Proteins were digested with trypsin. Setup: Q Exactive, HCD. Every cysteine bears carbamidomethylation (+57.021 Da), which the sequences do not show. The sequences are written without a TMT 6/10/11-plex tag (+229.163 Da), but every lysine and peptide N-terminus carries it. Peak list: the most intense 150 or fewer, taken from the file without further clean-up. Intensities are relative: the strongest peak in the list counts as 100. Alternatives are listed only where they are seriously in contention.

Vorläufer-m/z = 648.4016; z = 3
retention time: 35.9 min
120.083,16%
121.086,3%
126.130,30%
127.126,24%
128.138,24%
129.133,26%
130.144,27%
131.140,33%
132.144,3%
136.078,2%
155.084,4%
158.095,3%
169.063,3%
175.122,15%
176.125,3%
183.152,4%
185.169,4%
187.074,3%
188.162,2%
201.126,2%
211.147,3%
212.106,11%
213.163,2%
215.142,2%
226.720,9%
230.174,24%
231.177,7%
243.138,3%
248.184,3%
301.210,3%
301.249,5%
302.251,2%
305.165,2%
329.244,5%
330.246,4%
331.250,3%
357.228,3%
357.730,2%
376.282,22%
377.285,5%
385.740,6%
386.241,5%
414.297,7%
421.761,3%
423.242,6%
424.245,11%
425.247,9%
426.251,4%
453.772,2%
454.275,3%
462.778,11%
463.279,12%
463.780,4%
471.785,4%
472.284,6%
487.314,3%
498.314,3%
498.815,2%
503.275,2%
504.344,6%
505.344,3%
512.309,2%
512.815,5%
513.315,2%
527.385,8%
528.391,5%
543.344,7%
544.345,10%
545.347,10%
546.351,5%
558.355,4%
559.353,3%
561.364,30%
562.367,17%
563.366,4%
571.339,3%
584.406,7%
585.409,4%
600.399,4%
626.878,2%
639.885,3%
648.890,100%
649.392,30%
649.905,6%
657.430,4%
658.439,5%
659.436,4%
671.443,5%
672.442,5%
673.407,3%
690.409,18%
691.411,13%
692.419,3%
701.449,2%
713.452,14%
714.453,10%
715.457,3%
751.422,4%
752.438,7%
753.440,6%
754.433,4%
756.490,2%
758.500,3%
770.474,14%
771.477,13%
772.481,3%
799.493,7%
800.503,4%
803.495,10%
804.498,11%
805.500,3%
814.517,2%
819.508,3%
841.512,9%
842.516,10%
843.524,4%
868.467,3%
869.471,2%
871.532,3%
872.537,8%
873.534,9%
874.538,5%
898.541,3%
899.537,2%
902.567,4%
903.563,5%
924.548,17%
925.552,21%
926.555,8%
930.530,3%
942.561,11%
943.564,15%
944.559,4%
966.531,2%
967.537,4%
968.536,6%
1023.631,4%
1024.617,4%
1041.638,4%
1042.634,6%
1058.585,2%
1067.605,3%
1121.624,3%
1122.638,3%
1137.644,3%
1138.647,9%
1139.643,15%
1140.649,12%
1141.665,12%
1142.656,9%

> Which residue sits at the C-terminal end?
K, that is, lysine.

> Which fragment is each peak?
reporter = 131.140; reporter = 126.130; y3 = 561.364; reporter = 130.144; reporter = 129.133; intact tag = 230.174; reporter = 127.126; reporter = 128.138; y1 = 376.282; y4 = 690.409; b8-H2O = 924.548; y3 iso1 = 562.367; b5 = 713.452; b6 = 770.474; b6 iso1 = 771.477; y4 iso1 = 691.411; b8 = 942.561; b5 iso1 = 714.453; y5 = 803.495; b7 = 841.512; b3 = 527.385; intact tag iso1 = 231.177; b4 = 584.406; b2 = 414.297; y2 = 504.344; b3 iso1 = 528.391; y1 iso1 = 377.285; b4 iso1 = 585.409; b9 = 1041.638; y6 = 902.567; y3 iso2 = 563.366; y4 iso2 = 692.419; b5 iso2 = 715.457; b6 iso2 = 772.481; y2 iso1 = 505.344; reporter iso1 = 132.144; b1 = 301.210; y2-NH3 = 487.314

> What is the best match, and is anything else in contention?
- ALLGEGATVVLEGQK, confident, 99%

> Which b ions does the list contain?
b1, b2, b3, b4, b5, b6, b7, b8 and b9.

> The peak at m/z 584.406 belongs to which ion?
That peak, m/z 584.406, is b4: the first 4 residues (ALLG), charge 1+.

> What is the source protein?
Epimerase family protein SDR39U1 homolog, chloroplastic (GC1, Q9SJU9), residues 306 to 320; the same sequence is also encoded elsewhere (other genes: 1).

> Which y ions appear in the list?
y1, y2, y3, y4, y5 and y6.